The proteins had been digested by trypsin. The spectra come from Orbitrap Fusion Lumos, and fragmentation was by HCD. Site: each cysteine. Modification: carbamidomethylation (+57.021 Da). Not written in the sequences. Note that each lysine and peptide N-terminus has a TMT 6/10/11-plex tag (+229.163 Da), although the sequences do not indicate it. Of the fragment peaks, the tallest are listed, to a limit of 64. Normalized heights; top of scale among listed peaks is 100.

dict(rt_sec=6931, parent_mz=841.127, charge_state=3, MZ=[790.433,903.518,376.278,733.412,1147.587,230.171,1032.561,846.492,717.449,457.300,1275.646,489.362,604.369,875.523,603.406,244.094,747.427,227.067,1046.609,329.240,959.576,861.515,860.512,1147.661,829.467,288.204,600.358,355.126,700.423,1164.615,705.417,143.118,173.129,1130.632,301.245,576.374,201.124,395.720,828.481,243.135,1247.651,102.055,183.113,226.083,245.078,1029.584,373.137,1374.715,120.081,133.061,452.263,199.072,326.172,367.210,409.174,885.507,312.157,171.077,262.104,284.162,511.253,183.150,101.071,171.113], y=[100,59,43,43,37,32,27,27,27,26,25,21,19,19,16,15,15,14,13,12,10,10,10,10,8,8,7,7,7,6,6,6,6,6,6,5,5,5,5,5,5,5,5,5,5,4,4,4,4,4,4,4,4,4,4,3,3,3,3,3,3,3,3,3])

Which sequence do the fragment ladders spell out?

For precursor m/z 841.127 and charge 3+: neutral mass 2520.359 Da.

We read the y series from the C-terminus, starting from water plus a proton (19.018):
y1 376.278: +357.260 = K(+229.16)
y2 489.362: +113.084 = L/I
y3 603.406: +114.044 = N
y4 717.449: +114.043 = N
y5 846.492: +129.043 = E
y6 959.576: +113.084 = L/I
y7 1046.609: +87.033 = S
y8 1147.661: +101.052 = T
From the last y ion up to MH+: 1373.71 = unidentified residues

Reading the b ions from the N-terminus, with a proton (1.007) as the start:
b1 329.240: +328.233 = V with the terminal +229.16
b2 457.300: +128.060 = Q
b3 604.369: +147.069 = F
b4 733.412: +129.043 = E
b5 790.433: +57.021 = G
b6 903.518: +113.085 = L/I
b7 1032.561: +129.043 = E
b8 1147.587: +115.026 = D
b9 1275.646: +128.059 = Q
b10 1374.715: +99.069 = V

Result: VQFEGIEDQVTSLENNLK, 2520.348 Da (calculated). The ladders do not distinguish L from I.

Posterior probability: 0.99
Peak annotations:
101.071	Imm-Q
102.055	Imm-E
120.081	Imm-F
143.118	int(GI-CO)
171.113	int(GI)
173.129	int(VT-CO)
183.113	int(VT-H2O)
201.124	int(VT)
227.067	int(ED-H2O)
230.171	tag ion
243.135	int(IE)
244.094	int(DQ)
245.078	int(ED)
301.245	a1
329.240	b1
355.126	int(EDQ-H2O)
373.137	int(EDQ)
376.278	y1
457.300	b2
489.362	y2
576.374	a3
603.406	y3
604.369	b3
700.423	y4-NH3
705.417	a4
717.449	y4
733.412	b4
790.433	b5
828.481	y5-H2O
829.467	y5-NH3
846.492	y5
875.523	a6
885.507	b6-H2O
903.518	b6
959.576	y6
1029.584	y7-NH3
1032.561	b7
1046.609	y7
1130.632	y8-NH3
1147.587	b8
1147.661	y8
1247.651	a9
1275.646	b9
1374.715	b10